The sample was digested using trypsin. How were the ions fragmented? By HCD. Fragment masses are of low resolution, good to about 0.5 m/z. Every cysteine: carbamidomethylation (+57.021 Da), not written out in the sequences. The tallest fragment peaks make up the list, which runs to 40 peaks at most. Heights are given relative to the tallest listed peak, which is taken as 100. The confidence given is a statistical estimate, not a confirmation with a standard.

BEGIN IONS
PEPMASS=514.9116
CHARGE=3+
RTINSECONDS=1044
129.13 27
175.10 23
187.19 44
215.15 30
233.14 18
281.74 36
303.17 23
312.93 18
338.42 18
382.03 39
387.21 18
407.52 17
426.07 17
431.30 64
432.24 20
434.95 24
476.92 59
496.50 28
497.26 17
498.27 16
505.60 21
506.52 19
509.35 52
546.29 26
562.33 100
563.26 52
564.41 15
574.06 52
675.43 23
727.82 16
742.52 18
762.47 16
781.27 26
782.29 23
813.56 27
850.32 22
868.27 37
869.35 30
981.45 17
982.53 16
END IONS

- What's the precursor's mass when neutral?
  1541.713 Da, from (m/z − 1.00728) × 3.

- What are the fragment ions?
  175.10: y1; 303.17: y2; 431.30: y3; 562.33: y4; 281.74: y4++; 675.43: y5; 338.42: y5++; 762.47: y6; 382.03: y6++; 476.92: y11+++; 781.27: b6; 868.27: b7; 434.95: b7++; 981.45: b8; 850.32: b7-H2O; 432.24: y3 isotope

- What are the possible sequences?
  DGRYCESIMKQR
ID confidence: almost certain, 99%

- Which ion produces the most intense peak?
  At m/z 562.33: y4, corresponding to the last 4 residues (MKQR), charge 1+.

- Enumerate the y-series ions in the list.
  y1, y2, y3, y4, y5, y6 and y11.

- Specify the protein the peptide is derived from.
  Angiogenin (ANG, P31346), residues 46 to 57 (not unique: other genes encoding it, 1).

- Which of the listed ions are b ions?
  b6, b7 and b8.